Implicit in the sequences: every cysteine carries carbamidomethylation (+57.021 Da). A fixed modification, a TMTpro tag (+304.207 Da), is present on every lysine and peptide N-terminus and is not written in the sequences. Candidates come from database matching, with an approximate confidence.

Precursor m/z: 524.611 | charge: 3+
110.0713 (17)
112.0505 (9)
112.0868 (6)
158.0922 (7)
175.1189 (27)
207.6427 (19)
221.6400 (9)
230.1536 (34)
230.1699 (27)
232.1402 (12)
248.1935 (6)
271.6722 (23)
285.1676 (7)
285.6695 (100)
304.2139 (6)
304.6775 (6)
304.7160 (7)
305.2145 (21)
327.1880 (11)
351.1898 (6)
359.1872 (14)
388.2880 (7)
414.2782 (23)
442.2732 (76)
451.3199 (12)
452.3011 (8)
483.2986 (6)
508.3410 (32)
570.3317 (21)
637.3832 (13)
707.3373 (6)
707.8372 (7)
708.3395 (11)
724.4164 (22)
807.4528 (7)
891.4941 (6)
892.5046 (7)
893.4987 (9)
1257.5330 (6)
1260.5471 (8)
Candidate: HQM[Oxidation]MSEGK [0.50]; HQMM[Oxidation]SEGK [0.45]
The fragments leave the site open.
Protein match: Titin (TTN, Q8WZ42); Position in protein: 13884-13891; Taxon: Homo sapiens; Neutral mass: 1570.811 Da
Ion assignments under the best match: imm(H) = 110.0713, b1^2 = 221.6400, b2^2 = 285.6695, tag ion = 305.2145, b3^2 = 359.1872, a1 = 414.2782, b1 = 442.2732, y1 = 451.3199, y2 = 508.3410, b2 = 570.3317, y3 = 637.3832, y4 = 724.4164

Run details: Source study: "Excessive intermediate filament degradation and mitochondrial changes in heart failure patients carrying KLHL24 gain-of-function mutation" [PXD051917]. Sample: Homo sapiens. Proteins were proteolysed with trypsin. Instrument: Orbitrap Exploris 480; fragmentation: HCD.